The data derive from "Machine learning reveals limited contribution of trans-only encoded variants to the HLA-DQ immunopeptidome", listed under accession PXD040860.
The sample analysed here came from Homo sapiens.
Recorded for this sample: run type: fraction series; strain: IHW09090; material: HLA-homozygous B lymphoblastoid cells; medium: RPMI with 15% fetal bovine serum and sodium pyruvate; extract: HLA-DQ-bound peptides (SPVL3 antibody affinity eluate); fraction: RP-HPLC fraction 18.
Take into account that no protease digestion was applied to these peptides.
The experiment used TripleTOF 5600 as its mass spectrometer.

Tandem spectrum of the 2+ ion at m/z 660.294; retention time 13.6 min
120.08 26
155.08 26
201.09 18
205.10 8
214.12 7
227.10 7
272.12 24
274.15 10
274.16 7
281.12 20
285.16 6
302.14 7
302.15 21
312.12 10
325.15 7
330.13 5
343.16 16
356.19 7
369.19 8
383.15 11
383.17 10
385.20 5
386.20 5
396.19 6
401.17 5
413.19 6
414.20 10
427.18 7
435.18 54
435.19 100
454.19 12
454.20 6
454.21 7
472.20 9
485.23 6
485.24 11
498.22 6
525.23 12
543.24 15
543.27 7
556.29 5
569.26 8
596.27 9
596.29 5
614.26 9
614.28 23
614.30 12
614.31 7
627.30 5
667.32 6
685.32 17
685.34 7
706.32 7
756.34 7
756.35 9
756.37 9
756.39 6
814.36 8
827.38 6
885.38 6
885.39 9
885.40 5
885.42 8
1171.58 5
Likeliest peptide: EAEAAAAAAEPGFD
Match probability: 0.99
Calculated mass: 1318.5677 Da
Matched intensity: 56%
Cleavages seen: 10 of 13
From protein: E3 ubiquitin-protein ligase RNF19B (RNF19B, Q6ZMZ0)
Position in protein: 89-102
Organism: Homo sapiens
Precursor neutral mass: 1318.573 Da
Annotated peaks:
120.08 26 immonium F
155.08 26 int. PG
201.09 18 b2
205.10 8 int. GF
214.12 7 n/a
227.10 7 n/a
272.12 24 int. AEA
274.15 10 n/a
274.16 7 n/a
281.12 20 y2
285.16 6 int. AAAA
302.14 7 a3
302.15 21 int. PGF
312.12 10 b3-H2O
325.15 7 n/a
330.13 5 b3
343.16 16 int. AEAA
356.19 7 n/a
369.19 8 n/a
383.15 11 b4-H2O
383.17 10 n/a
385.20 5 n/a
386.20 5 n/a
396.19 6 n/a
401.17 5 b4
413.19 6 n/a
414.20 10 n/a
427.18 7 n/a
435.18 54 n/a
435.19 100 y4
454.19 12 n/a
454.20 6 b5-H2O
454.21 7 n/a
472.20 9 b5
485.23 6 n/a
485.24 11 n/a
498.22 6 n/a
525.23 12 b6-H2O
543.24 15 b6
543.27 7 n/a
556.29 5 n/a
569.26 8 n/a
596.27 9 b7-H2O
596.29 5 n/a
614.26 9 n/a
614.28 23 b7
614.30 12 n/a
614.31 7 n/a
627.30 5 n/a
667.32 6 n/a
685.32 17 b8
685.34 7 n/a
706.32 7 y7
756.34 7 n/a
756.35 9 b9
756.37 9 n/a
756.39 6 n/a
814.36 8 n/a
827.38 6 n/a
885.38 6 n/a
885.39 9 b10
885.40 5 n/a
885.42 8 n/a
1171.58 5 n/a